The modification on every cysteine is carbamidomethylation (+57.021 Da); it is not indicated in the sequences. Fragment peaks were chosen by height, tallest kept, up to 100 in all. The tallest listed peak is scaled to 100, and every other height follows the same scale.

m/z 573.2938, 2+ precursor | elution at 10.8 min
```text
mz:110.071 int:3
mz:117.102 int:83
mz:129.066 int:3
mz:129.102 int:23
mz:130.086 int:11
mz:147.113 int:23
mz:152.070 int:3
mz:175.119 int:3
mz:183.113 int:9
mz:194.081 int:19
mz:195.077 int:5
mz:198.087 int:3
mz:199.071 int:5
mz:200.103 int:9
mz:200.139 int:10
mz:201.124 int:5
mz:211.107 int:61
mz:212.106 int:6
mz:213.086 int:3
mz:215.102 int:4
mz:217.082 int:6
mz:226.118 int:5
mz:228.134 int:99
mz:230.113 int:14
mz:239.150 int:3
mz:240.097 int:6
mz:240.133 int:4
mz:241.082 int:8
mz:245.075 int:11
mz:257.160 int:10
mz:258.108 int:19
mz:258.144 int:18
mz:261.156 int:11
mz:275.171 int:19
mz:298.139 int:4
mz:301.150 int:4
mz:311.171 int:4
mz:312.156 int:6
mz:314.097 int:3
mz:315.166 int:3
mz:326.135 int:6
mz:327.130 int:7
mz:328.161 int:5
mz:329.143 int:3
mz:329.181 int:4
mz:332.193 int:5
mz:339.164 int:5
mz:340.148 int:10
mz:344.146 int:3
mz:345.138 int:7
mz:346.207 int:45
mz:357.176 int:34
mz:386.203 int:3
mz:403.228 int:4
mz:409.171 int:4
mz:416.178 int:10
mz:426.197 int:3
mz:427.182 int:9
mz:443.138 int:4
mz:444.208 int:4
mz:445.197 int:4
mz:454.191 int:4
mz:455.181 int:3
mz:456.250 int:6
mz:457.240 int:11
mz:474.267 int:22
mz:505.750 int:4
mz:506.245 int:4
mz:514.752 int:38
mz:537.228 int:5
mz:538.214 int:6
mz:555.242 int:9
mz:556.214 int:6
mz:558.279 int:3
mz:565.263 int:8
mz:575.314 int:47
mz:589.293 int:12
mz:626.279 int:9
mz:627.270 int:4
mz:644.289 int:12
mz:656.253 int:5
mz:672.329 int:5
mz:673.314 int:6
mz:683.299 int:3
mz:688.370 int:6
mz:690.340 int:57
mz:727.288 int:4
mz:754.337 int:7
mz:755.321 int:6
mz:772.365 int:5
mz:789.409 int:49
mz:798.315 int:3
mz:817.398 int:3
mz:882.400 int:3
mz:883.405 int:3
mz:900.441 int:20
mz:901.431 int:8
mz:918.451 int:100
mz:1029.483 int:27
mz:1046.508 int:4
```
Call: VQEVDTQAQK
Estimated probability: 0.99
Calculated monoisotopic mass: 1144.5724 Da | Bonds covered: 9 of 9 | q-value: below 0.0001 | Neutral mass: 1144.573 Da
Identified fragments: 147.113 (y(1)), 275.171 (y(2)), 346.207 (y(3)), 474.267 (y(4)), 575.314 (y(5)), 690.340 (y(6)), 789.409 (y(7)), 918.451 (y(8)), 1046.508 (y(9)), 228.134 (b(2)), 357.176 (b(3)), 129.102 (y(1)-H2O), 130.086 (y(1)-NH3), 257.160 (y(2)-H2O), 258.144 (y(2)-NH3), 457.240 (y(4)-NH3), 673.314 (y(6)-NH3), 386.203 (y(7)-H2O++), 900.441 (y(8)-H2O), 901.431 (y(8)-NH3), 1029.483 (y(9)-NH3), 514.752 (y(9)-H2O++), 211.107 (b(2)-NH3), 339.164 (b(3)-H2O), 340.148 (b(3)-NH3), 200.139 (a(2)), 329.181 (a(3)), 199.071 (internal DT-H2O), 200.103 (internal QA), 215.102 (internal VD), 217.082 (internal DT), 230.113 (internal TQ), 240.097 (internal QE-H2O), 258.108 (internal QE), 301.150 (internal TQA), 326.135 (internal EVD-H2O), 327.130 (internal DTQ-H2O), 328.161 (internal QAQ), 344.146 (internal EVD), 345.138 (internal DTQ), 416.178 (internal DTQA), 444.208 (internal VDTQ)

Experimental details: The proteins were cleaved with trypsin. Data were collected with HCD fragmentation on Q Exactive.